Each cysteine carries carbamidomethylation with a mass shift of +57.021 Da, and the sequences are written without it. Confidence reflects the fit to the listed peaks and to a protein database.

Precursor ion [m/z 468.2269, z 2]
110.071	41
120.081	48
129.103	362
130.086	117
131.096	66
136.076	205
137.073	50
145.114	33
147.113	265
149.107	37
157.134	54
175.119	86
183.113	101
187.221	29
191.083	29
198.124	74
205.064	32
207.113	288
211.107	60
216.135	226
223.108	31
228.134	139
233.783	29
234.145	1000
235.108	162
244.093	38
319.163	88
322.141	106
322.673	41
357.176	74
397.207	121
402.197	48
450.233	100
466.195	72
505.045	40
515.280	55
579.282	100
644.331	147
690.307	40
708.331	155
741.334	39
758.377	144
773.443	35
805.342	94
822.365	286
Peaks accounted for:
| m/z | ion |
|---|---|
| 147.11 | y1 +K |
| 319.16 | y3 +GD |
| 466.20 | y4 +M(+15.99) |
| 579.28 | y5 +L |
| 708.33 | y6 +E |
| 822.37 | y7 +N |
| 228.13 | b2 +IN |
| 357.18 | b3 +E |
| 129.10 | y1-H2O |
| 130.09 | y1-NH3 |
| 402.20 | y4-CH4SO |
| 515.28 | y5-CH4SO |
| 690.31 | y6-H2O |
| 805.34 | y7-NH3 |
| 211.11 | b2-NH3 |
Potential peptides:
#1 INELM(+15.99)GDK | firm
Modified residues: oxidation on M5
Formula: C38H66N10O15S
Matched intensity: 36%
Bonds covered: 6 of 7
Measured neutral mass: 934.439 Da

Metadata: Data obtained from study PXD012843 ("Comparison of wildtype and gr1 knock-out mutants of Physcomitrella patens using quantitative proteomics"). Species of origin: Physcomitrium patens. The sample: material: protonema; treatment: high light; time: 1 h; mixed genotypes: wild type background (plastid roGFP2 sensor line) and gr1 knockout. The peptides result from digestion with trypsin. Acquired on Q Exactive with HCD.